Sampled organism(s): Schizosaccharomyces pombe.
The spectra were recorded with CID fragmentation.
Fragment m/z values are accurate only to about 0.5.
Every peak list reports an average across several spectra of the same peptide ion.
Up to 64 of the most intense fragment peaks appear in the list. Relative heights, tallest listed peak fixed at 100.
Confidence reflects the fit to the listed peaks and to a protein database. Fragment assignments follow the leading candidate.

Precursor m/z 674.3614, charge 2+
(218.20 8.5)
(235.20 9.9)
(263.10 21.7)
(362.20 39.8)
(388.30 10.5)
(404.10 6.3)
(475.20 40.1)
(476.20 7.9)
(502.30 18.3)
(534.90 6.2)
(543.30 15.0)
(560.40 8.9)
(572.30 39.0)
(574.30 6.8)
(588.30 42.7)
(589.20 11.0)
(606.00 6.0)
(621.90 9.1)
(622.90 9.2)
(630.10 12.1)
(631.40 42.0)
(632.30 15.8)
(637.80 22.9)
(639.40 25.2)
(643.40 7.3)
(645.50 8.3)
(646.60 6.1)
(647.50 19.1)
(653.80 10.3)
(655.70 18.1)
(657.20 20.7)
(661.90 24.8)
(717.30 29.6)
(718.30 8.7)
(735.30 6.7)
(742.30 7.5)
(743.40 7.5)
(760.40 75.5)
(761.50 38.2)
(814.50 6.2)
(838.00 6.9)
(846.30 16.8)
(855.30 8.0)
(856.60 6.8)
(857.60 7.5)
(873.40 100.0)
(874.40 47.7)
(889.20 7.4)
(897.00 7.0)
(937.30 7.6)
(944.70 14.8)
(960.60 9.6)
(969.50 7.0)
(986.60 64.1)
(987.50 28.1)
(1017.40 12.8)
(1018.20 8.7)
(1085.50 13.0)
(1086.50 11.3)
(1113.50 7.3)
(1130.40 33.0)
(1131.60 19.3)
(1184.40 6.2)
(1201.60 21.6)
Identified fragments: y2 +AK at 218.20, y4 +GI at 388.30, y5 +N at 502.30, y6 +E at 631.40, y7 +E at 760.40, y8 +L at 873.40, y9 +I at 986.60, y10 +V at 1085.50, y10++ at 543.30, b2 +DF at 263.10, b3 +V at 362.20, b4 +I at 475.20, b5 +L at 588.30, b6 +E at 717.30, b7 +E at 846.30, b8 +N at 960.60, b9 +G at 1017.40, b11 +IA at 1201.60, y7-H2O at 742.30, y7-NH3 at 743.40, y8-H2O at 855.30, y9-NH3 at 969.50, b10-NH3 at 1113.50, a2 at 235.20, a5 at 560.40, b4 isotope at 476.20, b5 isotope at 589.20, y6 isotope at 632.30, b6 isotope at 718.30, y7 isotope at 761.50, y8 isotope at 874.40, y9 isotope at 987.50, y10 isotope at 1086.50
ID: DFVILEENGIAK (0.99)
Modified residues: none
Explained intensity: 67%
Backbone bonds with an ion: 10 of 11
From protein: Alanine--tRNA ligase (ala1, O13914)
Taxon: Schizosaccharomyces pombe
Stretches of unproven order: D1-F2